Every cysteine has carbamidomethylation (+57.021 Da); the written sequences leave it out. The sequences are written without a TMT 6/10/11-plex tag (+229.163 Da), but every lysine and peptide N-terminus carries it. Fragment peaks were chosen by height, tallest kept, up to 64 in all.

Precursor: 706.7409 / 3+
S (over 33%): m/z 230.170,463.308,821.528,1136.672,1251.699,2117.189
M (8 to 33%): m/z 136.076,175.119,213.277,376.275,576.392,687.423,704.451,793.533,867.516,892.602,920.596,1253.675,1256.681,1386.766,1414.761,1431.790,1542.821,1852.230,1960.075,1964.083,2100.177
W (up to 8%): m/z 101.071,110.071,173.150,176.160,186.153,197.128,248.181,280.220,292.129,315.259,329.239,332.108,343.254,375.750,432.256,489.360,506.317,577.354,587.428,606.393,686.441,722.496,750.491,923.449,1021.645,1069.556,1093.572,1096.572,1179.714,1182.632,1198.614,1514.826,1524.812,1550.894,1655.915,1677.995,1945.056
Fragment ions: 376.275 = y1 | 463.308 = y2 | 576.392 = y3 | 704.451 = y4 | 867.516 = y5 | 1198.614 = y8 | 587.428 = b1 | 750.491 = b2 | 375.750 = b2++ | 821.528 = b3 | 920.596 = b4 | 1021.645 = b5 | 1136.672 = b6 | 1251.699 = b7 | 1414.761 = b8 | 1542.821 = b9 | 1655.915 = b10 | 686.441 = y4-H2O | 687.423 = y4-NH3 | 1524.812 = b9-H2O | 722.496 = a2 | 793.533 = a3 | 892.602 = a4 | 1386.766 = a8 | 1514.826 = a9 | 292.129 = internal YQ | 332.108 = internal TDD | 101.071 = Imm-Q | 136.076 = Imm-Y | 230.170 = tag ion
Likeliest peptide: KYAVTDDYQLSK
Chance of being right: 99%
Could also be: none close
Bonds covered: 11 of 11 | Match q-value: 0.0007 | Source protein: MAP kinase-activated protein kinase 3 (MAPKAPK3, Q16644) | Protein positions: 36-47 | Species: Homo sapiens | Neutral mass: 2117.201 Da | Residues whose order the peaks leave open: none

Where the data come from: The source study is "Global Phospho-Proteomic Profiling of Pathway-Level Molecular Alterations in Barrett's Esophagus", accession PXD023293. Derived from Homo sapiens. Sample details: material: esophageal biopsy; multiplexed: Barrett's esophagus, paired adjacent normal and non-Barrett's control biopsies. Enzymatic digestion was performed using trypsin. These spectra were measured on Q Exactive HF-X. Charge deconvolution was applied to those fragments whose charge was readable.